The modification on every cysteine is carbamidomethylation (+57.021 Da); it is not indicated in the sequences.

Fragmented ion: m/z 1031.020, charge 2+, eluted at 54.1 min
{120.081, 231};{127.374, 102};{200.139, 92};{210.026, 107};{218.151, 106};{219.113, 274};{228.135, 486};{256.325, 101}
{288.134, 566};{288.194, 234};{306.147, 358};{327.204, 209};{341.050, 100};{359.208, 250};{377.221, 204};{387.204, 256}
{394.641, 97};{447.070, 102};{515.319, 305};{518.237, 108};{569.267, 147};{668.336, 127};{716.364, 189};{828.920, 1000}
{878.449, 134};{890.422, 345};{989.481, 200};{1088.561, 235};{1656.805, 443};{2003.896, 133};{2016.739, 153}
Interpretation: FASVPSGGGGGVVVSSGGGGGAAAAK (highly likely, 90%)
Theoretical neutral mass: 2060.0287 Da
Share of listed intensity explained: 60%
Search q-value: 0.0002
Protein: Uncharacterized protein (AXG93_2145s1470, A0A176VYG5)
Organism: Marchantia polymorpha
Residues the ladder does not order: F1-A2, P5-V12, G17-A24, A25-K26
Fragment ions: 218.151 [y(2)], 716.364 [y(10)], 890.422 [y(12)], 989.481 [y(13)], 1088.561 [y(14)], 1656.805 [y(22)], 828.920 [y(22)^2], 878.449 [y(23)^2], 219.113 [b(2)], 306.147 [b(3)], 200.139 [y(2)-H2O], 288.134 [b(3)-H2O], 387.204 [b(4)-H2O], 120.081 [Imm-F]

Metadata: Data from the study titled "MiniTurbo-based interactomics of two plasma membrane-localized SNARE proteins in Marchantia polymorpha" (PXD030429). Species of origin: Marchantia polymorpha. Protease for the digest: trypsin. Fragmentation was carried out by HCD, with Q Exactive as the instrument.